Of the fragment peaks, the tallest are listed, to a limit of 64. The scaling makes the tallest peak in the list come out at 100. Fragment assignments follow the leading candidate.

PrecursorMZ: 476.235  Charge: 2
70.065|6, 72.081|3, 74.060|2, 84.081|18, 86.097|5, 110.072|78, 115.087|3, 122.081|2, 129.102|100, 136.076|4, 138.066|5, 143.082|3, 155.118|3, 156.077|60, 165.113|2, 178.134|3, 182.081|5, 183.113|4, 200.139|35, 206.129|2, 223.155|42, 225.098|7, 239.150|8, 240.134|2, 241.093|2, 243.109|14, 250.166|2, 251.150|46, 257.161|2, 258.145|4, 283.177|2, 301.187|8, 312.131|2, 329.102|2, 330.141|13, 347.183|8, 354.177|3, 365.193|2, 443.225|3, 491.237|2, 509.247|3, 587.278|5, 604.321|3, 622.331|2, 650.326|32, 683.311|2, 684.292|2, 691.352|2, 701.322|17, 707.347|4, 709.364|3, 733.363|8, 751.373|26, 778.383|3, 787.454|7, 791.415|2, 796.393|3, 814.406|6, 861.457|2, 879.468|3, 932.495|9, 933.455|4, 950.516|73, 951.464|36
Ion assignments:
y(1) +H: 156.077
y(2) +S: 243.109
y(3) +S: 330.141
y(4) +I: 443.225
y(6) +GS: 587.278
y(7) +N: 701.322
y(8) +L: 814.406
b(2) +HL: 251.150
b(3) +N: 365.193
b(5) +GS: 509.247
b(6) +I: 622.331
b(7) +S: 709.364
b(8) +S: 796.393
y(1)-H2O: 138.066
y(2)-H2O: 225.098
y(3)-H2O: 312.131
y(7)-H2O: 683.311
y(7)-NH3: 684.292
b(3)-H2O: 347.183
b(5)-H2O: 491.237
b(6)-H2O: 604.321
b(7)-H2O: 691.352
b(8)-H2O: 778.383
a(2): 223.155
parent: 951.464
internal GSI-H2O: 240.134
internal GSI: 258.145
imm L/I: 86.097
imm H: 110.072
Sequences that fit:
* HLNGSISSH 99%
PTMs: none; Monoisotopic mass: 950.4570 Da; Share of listed intensity explained: 49%; Backbone bonds with an ion: 7 of 8; Protein match: N6-Methyl-AMP deaminase (MAPDA, Q6DHV7); Position in protein: 26-34; Taxon: Homo sapiens; Order taken from the database: G4-S5

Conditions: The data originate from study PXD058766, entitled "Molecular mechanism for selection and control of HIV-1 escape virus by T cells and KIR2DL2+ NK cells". The study's record names Homo sapiens and Human immunodeficiency virus 1. The sample: strain: CD4.221-C*12:02; material: B lymphoblastoid cells; treatment: HIV-1 NL4-3 PolV472A infection; genotype: virus Pol V472A mutant; time: 3 days post infection; extract: HLA class I peptides (W6/32 immunoprecipitation); fraction: odd fraction pool. Measurement was carried out with no protease digestion. Measured on Q Exactive HF.